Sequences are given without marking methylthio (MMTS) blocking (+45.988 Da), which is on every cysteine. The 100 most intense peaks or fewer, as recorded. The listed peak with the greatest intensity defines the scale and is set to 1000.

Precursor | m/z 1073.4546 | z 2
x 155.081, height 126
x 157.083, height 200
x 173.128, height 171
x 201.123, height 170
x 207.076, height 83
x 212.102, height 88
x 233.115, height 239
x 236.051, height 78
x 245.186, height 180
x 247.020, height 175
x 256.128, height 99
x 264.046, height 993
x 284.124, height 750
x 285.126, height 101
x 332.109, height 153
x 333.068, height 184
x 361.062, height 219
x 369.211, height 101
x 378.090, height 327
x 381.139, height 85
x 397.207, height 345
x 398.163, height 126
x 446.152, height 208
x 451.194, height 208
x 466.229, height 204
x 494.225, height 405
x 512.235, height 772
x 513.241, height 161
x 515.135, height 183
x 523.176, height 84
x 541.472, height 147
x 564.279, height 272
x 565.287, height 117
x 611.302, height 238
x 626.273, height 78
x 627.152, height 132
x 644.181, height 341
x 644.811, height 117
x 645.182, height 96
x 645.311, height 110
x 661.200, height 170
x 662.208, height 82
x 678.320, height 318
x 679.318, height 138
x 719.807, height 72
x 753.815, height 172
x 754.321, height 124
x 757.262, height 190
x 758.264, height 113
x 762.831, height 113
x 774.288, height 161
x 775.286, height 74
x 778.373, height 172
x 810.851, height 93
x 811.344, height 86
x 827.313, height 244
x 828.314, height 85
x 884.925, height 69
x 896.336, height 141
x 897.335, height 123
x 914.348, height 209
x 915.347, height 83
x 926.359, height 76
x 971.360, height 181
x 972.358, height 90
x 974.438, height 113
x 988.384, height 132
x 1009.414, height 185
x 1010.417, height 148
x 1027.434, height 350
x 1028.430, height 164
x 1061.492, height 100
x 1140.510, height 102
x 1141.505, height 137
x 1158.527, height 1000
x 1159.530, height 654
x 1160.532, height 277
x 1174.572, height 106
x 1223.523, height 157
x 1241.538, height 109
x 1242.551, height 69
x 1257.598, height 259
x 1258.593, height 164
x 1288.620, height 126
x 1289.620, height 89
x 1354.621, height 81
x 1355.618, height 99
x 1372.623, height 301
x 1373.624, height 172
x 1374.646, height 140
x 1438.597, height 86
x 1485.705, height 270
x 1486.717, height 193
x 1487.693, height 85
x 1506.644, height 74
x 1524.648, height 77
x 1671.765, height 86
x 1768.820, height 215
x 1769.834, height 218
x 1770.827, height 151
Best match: CNNPGEIDVPSHELNCSLL
Confidence: confident, 99%
Modified residues: only the fixed ones | Elemental formula: C87H140N24O31S4 | Theoretical neutral mass: 2144.8999 Da | Precursor error: -2.5 ppm | Matched intensity: 63% | Bond coverage: 9 of 18 | Source protein: PHD finger protein 3 (PHF3, Q92576) | Residues: 240-258 | Taxon: Homo sapiens | Observed mass: 2144.895 Da | Cleavage: one end was not made by the enzyme | Stretches of unproven order: C1-N2, G5-E6, P10-S11, H12-S17
Assigned peaks: 1158.527 y10, 264.046 b2, 512.235 PGEID internal, 284.124 PGE internal, 1159.530 y10 isotope, 397.207 PGEI internal, 644.181 b6-NH3, 378.090 b3, 678.320 PSHELN internal, 1372.623 y12, 1160.532 y10 2nd isotope, 564.279 PSHEL internal, 1485.705 y13, 1257.598 y11, 611.302 PGEIDV internal, 361.062 b3-NH3, 1769.834 y16 isotope, 1768.820 y16, 451.194 PSHE internal, 1486.717 y13 isotope, 757.262 b7-NH3, 515.135 b5-NH3, 971.360 b9-NH3, 245.186 y2, 247.020 b2-NH3, 1373.624 y12 isotope, 661.200 b6, 1258.593 y11 isotope, 513.241 PGEID internal isotope, 774.288 b7, 1770.827 y16 2nd isotope, 679.318 PSHELN internal isotope, 1141.505 y10-NH3, 988.384 b9, 398.163 NPGE internal, 565.287 PSHEL internal isotope, 758.264 b7-NH3 isotope, 974.438 y8, 1140.510 y10-H2O, 285.126 PGE internal isotope, 1355.618 y12-H2O isotope, 645.182 b6-NH3 isotope, 972.358 b9-NH3 isotope, 1671.765 y15, 662.208 b6 isotope, 1354.621 y12-H2O, 236.051 a2, 775.286 b7 isotope, 884.925 y16++

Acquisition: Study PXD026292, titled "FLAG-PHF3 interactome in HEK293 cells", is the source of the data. organism=Homo sapiens. The sample: strain: HEK293T; material: cells (anti-FLAG immunoprecipitate); time: 48 h after transfection. The protease here was trypsin. The peptide ions were fragmented by HCD; the mass spectrometer was Q Exactive.